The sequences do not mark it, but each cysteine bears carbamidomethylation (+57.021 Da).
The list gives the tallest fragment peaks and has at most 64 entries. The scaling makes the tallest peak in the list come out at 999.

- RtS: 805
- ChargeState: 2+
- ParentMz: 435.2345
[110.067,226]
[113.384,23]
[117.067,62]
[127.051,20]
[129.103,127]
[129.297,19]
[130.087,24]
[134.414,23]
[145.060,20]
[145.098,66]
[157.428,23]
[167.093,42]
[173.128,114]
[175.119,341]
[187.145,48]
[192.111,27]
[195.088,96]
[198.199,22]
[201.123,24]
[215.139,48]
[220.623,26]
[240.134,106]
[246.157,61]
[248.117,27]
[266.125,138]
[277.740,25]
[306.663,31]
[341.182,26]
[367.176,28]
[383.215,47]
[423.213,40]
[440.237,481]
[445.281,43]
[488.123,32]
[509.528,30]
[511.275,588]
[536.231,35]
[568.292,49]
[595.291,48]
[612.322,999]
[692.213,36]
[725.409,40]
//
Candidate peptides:
- GSITAGHAR (99%)
Modified residues: none
Explained intensity: 80%
Backbone bonds with an ion: 7 of 8
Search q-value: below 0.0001
From protein: ParB-like partition protein (HMPREF9195_00251, A0AA87NSZ4)
Measured neutral mass: 868.454 Da
Stretches of unproven order: G1-S2
Explained peaks: 117.067 is a2, 127.051 is b2-H2O, 145.060 is b2, 167.093 is int. GH-CO, 173.128 is int. SI-CO, 175.119 is y1, 187.145 is int. IT-CO, 195.088 is int. GH, 201.123 is int. SI, 215.139 is int. IT, 220.623 is y4^2+, 240.134 is b3-H2O, 246.157 is y2, 266.125 is int. AGH, 306.663 is y6^2+, 341.182 is b4-H2O, 367.176 is int. TAGH, 383.215 is y3, 423.213 is y4-NH3, 440.237 is y4, 511.275 is y5, 595.291 is y6-NH3, 612.322 is y6, 725.409 is y7

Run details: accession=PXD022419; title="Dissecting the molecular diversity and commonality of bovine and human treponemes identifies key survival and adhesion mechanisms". Sample details: material: cell pellet. Digestion was done with trypsin. Instrument of acquisition: Q Exactive.